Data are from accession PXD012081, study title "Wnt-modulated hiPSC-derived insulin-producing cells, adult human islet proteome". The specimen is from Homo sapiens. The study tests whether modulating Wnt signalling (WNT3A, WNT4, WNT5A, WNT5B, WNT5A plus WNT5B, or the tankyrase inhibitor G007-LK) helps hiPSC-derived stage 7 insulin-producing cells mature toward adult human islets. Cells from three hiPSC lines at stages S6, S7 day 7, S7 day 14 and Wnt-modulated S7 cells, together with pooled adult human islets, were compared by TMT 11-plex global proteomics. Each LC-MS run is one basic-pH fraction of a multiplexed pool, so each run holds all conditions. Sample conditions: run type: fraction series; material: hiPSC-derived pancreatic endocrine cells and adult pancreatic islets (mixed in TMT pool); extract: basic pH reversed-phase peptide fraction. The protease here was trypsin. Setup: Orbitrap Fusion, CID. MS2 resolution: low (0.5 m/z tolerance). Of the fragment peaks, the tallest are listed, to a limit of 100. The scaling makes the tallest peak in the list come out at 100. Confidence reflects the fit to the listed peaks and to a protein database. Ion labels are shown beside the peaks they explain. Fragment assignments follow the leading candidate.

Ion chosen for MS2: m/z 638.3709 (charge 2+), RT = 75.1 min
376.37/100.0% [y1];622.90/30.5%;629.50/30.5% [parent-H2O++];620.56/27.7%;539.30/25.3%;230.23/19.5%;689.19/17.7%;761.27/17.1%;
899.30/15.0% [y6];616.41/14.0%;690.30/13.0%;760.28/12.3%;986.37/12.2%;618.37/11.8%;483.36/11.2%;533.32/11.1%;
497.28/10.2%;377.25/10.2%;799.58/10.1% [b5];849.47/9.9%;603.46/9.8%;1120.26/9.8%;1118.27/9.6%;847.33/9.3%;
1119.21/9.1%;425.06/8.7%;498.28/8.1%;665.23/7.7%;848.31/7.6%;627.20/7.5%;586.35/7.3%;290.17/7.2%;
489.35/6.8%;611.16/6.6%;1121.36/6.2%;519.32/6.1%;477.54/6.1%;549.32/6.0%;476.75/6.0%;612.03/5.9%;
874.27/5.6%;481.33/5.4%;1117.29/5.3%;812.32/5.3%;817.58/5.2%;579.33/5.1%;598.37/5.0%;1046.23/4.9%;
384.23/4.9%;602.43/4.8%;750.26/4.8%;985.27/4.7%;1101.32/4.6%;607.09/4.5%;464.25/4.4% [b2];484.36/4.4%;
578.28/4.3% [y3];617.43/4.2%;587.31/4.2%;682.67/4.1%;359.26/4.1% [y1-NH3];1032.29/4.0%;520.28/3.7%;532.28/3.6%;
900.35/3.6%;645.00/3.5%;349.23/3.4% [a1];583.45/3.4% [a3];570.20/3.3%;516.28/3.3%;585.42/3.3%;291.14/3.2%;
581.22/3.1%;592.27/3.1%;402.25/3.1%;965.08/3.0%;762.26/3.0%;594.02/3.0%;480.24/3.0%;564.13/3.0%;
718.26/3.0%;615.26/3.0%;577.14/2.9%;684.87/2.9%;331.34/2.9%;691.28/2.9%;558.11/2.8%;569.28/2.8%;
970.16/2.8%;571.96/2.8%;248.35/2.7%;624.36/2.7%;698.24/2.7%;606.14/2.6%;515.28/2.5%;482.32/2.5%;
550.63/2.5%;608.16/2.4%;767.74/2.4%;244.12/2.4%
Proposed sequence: (tmt)-FSFSTTK(tmt)
Estimated confidence: 0.98
Runners-up: none
Modified residues: a TMT 6/10/11-plex tag on the N-terminus and a TMT 6/10/11-plex tag on K7
Chemical formula: C54[13C]8H96N10[15N]2O16
Monoisotopic mass: 1274.7276 Da
Mass error: -0.3 ppm
Share of listed intensity explained: 23%
Protein match: Contactin-associated protein-like 2 (CNTNAP2, Q9UHC6)
Measured neutral mass: 1274.727 Da
Order taken from the database: F3-S4